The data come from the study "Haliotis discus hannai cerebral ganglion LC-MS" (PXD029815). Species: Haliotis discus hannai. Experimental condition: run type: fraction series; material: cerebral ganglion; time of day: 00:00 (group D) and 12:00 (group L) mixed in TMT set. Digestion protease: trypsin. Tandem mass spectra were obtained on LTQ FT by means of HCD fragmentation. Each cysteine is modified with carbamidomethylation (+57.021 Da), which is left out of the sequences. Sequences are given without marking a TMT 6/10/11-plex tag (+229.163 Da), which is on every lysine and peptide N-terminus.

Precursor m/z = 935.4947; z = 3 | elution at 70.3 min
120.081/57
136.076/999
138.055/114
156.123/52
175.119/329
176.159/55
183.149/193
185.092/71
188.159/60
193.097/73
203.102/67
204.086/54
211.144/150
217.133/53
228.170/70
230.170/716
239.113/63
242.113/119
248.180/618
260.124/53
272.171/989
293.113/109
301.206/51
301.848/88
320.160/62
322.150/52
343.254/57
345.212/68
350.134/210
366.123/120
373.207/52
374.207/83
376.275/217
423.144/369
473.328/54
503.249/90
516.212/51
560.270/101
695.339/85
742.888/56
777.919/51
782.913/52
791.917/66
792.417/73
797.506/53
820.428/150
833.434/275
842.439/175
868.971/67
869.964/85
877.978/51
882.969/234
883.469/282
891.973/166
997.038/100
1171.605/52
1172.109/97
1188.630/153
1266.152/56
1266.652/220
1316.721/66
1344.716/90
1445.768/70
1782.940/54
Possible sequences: {"TTGIVLDSGDGVTHTVPIYEGYALP": "leaning, 65%", "something unlisted": "doubtful, 35%"}
Precursor neutral mass: 2803.462 Da
Identified fragments: 1188.63 (b10), 1344.72 (b12), 1445.77 (b13), 791.92 (b14(2+)), 842.44 (b15(2+)), 1782.94 (b16), 891.97 (b16(2+)), 997.04 (b18(2+)), 1171.61 (b21(2+)), 211.14 (y2-H2O), 782.91 (b14-H2O(2+)), 833.43 (b15-H2O(2+)), 882.97 (b16-H2O(2+)), 1316.72 (a12), 350.13 (internal YEG), 374.21 (internal PIY), 503.25 (internal PIYE), 560.27 (internal PIYEG), 136.08 (immonium Y), 230.17 (whole tag), 792.42 (b14(2+) 13C), 883.47 (b16-H2O(2+) 13C), 1172.11 (b21(2+) 13C)